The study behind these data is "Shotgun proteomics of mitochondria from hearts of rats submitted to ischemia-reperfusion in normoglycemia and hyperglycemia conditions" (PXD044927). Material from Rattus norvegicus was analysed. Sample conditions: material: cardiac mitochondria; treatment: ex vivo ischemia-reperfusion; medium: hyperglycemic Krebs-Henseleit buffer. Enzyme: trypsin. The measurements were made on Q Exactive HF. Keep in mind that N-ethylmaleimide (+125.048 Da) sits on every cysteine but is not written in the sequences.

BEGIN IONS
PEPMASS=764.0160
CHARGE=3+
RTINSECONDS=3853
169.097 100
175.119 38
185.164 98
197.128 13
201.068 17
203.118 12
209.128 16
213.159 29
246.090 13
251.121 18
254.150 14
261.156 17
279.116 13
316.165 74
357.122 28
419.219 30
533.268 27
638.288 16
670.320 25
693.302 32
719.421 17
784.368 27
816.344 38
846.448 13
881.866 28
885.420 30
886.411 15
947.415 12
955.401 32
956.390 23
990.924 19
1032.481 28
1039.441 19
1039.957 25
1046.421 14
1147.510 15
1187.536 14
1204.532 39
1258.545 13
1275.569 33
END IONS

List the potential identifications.
VIPAFMCQAGDFTNHNGTGGK [almost certain, 99%]

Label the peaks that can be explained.
169.097 = internal-PA; 185.164 = a2; 213.159 = b2; 251.121 = internal-FM-CO; 261.156 = y3; 279.116 = internal-FM; 316.165 = internal-PAF; 357.122 = internal-CQ; 419.219 = y5; 533.268 = y6; 638.288 = y13++; 670.320 = y7; 693.302 = y19+++; 784.368 = y8; 816.344 = y15++; 881.866 = y16++; 885.420 = y9; 955.401 = y17++; 990.924 = y18++; 1032.481 = y10; 1039.441 = y19++; 1147.510 = y11; 1204.532 = y12; 1258.545 = b11; 1275.569 = y13